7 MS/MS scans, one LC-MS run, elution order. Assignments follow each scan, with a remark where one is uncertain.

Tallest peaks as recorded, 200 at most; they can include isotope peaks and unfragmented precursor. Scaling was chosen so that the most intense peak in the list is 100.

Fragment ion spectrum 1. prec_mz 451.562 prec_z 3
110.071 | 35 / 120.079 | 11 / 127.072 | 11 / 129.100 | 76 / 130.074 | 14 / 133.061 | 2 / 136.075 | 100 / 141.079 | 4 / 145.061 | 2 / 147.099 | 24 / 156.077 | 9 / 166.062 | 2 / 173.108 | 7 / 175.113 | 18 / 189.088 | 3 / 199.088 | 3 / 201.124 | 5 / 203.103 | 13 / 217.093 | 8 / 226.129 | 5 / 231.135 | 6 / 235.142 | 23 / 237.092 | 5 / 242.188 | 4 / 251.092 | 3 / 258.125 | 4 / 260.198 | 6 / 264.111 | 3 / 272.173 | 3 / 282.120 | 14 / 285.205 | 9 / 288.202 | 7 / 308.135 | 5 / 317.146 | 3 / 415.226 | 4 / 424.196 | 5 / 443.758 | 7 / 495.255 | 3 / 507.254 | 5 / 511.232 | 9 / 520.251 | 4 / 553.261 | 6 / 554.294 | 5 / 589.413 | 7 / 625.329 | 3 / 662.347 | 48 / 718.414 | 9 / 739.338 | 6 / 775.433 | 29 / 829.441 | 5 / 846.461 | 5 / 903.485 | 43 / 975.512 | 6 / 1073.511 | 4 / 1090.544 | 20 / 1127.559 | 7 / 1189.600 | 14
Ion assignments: 260.198 is y2 +LK | 718.414 is y6 | 846.461 is y7 +Q | 975.512 is y8 +E | 1090.544 is y9 +D | 1189.600 is y10 +V | 242.188 is y2-H2O | 829.441 is y7-NH3 | 415.226 is y7-NH3 2+ | 1073.511 is y9-NH3 | 235.142 is a2 | 136.075 is Imm-Y
Candidate sequences:
- YVDEQSKNELK (0.90)
Mods: none
Chemical formula: C58H93N15O22
Share of listed intensity explained: 28%
Measured neutral mass: 1351.664 Da
Order not shown by the fragments: S6-E9, L10-K11

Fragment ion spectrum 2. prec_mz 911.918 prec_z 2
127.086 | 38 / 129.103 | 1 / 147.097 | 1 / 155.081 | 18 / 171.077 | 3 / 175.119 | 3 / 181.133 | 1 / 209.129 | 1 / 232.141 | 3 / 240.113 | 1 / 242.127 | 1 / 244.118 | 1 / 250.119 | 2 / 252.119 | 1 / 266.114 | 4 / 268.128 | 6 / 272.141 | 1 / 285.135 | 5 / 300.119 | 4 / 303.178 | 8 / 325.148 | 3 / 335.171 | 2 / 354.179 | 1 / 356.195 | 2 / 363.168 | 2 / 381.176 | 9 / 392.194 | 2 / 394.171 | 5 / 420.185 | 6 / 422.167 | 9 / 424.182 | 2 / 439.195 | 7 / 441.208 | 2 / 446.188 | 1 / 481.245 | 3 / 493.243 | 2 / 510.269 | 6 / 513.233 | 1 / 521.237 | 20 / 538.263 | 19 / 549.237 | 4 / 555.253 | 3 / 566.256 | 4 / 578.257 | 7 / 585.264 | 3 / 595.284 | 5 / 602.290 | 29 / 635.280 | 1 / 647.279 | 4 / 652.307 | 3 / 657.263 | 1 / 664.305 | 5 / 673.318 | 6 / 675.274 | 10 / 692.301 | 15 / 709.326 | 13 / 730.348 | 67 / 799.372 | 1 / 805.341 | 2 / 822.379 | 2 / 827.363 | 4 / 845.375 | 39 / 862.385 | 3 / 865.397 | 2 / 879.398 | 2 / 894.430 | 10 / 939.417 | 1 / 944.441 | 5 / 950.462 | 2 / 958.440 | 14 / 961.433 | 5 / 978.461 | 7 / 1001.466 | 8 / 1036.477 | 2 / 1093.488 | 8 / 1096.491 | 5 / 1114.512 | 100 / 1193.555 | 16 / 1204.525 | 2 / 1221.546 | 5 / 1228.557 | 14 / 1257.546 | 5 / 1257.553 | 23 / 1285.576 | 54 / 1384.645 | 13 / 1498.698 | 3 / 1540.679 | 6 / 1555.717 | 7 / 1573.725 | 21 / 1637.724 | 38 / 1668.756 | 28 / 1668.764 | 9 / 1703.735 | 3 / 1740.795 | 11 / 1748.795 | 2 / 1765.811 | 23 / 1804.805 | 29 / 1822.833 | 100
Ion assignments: none made
Candidate sequences: unassigned
Measured neutral mass: 1821.821 Da

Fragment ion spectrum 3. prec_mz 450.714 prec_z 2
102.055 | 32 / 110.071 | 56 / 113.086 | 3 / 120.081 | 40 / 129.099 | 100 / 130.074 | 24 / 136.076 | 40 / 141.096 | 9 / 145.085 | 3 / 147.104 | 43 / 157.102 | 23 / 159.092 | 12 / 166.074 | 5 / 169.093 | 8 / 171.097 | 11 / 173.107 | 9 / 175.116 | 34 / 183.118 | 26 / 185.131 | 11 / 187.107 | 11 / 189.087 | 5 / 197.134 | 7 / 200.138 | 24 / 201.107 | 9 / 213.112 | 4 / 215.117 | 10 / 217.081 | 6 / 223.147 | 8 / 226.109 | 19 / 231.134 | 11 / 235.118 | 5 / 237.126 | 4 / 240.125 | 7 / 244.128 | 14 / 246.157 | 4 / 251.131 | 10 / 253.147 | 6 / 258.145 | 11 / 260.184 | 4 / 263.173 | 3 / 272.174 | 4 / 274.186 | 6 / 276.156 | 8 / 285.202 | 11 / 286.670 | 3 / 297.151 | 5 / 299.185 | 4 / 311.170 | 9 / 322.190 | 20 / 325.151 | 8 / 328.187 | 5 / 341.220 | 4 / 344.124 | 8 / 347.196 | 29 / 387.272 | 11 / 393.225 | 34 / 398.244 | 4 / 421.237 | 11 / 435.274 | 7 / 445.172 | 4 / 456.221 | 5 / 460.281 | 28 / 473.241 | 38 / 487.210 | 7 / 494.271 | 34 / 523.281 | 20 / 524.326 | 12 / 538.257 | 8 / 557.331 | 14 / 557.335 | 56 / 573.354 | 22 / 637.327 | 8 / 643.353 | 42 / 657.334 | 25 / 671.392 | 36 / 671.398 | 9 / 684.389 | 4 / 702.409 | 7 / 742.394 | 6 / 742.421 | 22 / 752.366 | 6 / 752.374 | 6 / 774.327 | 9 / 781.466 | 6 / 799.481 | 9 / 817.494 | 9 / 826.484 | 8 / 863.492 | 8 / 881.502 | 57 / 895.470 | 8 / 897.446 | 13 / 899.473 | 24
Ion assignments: none made
Candidate sequences: unidentified
Measured neutral mass: 899.413 Da

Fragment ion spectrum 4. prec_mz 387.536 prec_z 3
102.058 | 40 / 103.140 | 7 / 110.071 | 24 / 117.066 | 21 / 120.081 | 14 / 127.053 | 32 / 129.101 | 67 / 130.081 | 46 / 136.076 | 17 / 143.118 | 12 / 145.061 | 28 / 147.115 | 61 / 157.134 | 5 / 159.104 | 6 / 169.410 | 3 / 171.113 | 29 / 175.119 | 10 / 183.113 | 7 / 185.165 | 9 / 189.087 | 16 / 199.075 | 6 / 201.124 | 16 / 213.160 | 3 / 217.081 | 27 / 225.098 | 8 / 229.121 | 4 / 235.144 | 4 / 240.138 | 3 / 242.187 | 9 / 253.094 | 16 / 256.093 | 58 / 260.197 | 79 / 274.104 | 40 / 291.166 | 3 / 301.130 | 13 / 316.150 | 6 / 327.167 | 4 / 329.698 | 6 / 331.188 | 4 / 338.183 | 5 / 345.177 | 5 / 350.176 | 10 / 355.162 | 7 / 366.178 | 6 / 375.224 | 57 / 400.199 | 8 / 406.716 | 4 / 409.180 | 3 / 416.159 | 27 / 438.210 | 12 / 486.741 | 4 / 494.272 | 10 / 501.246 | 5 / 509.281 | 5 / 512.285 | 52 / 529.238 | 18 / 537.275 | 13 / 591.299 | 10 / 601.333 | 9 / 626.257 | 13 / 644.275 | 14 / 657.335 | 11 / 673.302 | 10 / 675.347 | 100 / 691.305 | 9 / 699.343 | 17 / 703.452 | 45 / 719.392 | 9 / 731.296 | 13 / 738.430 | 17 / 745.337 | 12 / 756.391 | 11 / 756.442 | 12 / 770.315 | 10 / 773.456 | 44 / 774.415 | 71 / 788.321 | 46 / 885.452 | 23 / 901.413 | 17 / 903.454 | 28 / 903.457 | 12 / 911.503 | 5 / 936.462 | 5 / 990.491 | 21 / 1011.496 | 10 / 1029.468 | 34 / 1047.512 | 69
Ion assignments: 147.115 is y1 +K | 260.197 is y2 +L | 375.224 is y3 +D | 512.285 is y4 +H | 675.347 is y5 +Y | 338.183 is y5 2+ | 1047.512 is y8 +DEK | 229.121 is b2 +ID | 901.413 is b7 | 242.187 is y2-H2O | 494.272 is y4-H2O | 657.335 is y5-H2O | 201.124 is a2 | 366.178 is HDL internal | 416.159 is YHD internal | 110.071 is Imm-H | 136.076 is Imm-Y
Candidate sequences:
- IDEKYHDLK (0.98)
Mods: none
Chemical formula: C52H81N13O17
Share of listed intensity explained: 33%
Measured neutral mass: 1159.586 Da
Order not shown by the fragments: E3-K4

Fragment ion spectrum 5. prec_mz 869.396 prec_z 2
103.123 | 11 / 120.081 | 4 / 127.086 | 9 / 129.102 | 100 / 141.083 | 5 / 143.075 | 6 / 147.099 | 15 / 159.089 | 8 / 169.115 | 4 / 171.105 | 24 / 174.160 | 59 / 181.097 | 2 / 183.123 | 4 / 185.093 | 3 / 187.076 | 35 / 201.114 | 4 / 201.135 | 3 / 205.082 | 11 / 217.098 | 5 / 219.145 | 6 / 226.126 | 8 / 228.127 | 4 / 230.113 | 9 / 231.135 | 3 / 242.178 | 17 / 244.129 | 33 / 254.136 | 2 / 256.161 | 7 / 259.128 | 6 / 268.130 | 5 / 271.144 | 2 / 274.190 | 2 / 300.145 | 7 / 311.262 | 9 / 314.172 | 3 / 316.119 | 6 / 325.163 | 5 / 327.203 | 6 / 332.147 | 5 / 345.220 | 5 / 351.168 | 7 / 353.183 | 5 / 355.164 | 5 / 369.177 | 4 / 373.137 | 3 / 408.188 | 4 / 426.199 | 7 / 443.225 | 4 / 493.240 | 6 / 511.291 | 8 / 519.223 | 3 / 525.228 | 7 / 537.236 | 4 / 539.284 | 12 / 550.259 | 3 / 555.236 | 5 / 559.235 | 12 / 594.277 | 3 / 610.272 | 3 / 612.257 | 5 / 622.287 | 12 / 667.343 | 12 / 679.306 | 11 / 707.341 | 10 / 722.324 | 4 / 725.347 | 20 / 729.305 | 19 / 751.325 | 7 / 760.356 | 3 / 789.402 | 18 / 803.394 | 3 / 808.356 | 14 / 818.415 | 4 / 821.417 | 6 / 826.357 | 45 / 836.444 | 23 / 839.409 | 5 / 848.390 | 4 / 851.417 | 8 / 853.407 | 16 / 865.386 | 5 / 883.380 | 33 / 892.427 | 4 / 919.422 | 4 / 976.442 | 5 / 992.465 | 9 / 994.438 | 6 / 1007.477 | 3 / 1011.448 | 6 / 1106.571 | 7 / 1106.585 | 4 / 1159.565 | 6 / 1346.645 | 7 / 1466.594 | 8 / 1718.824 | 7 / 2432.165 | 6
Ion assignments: none made
Candidate sequences: unknown
Measured neutral mass: 1736.777 Da

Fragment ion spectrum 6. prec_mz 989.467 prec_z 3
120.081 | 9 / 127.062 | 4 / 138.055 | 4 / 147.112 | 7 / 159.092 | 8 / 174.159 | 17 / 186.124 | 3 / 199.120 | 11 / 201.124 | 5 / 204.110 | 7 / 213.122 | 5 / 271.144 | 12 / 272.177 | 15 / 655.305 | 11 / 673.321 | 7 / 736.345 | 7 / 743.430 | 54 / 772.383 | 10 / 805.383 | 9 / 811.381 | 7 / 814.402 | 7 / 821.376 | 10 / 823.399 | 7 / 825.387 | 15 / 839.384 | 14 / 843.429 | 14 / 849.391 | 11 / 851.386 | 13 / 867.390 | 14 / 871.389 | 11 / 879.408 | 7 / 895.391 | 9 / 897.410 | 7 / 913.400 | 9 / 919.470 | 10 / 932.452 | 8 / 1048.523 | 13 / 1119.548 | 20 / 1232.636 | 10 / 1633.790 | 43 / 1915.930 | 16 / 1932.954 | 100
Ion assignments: none made
Candidate sequences: unidentified
Measured neutral mass: 2965.379 Da

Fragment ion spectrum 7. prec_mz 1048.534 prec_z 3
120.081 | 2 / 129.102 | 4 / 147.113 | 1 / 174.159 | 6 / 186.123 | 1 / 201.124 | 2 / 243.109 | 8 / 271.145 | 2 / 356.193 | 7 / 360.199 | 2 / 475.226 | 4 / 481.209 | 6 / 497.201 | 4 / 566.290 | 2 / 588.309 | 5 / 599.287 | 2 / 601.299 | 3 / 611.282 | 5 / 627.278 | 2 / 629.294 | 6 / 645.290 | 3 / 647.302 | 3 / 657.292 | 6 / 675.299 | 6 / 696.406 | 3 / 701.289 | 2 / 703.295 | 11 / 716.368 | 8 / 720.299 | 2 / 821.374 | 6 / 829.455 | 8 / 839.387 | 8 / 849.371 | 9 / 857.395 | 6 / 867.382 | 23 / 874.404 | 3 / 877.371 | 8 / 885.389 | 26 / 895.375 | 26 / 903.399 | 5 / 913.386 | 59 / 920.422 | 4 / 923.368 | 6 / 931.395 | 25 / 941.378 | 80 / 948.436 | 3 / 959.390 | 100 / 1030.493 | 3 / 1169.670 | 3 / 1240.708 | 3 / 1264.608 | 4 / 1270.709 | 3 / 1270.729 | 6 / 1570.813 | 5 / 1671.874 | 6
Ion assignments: none made
Candidate sequences: none found
Measured neutral mass: 3142.580 Da

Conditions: Digestion enzyme: trypsin.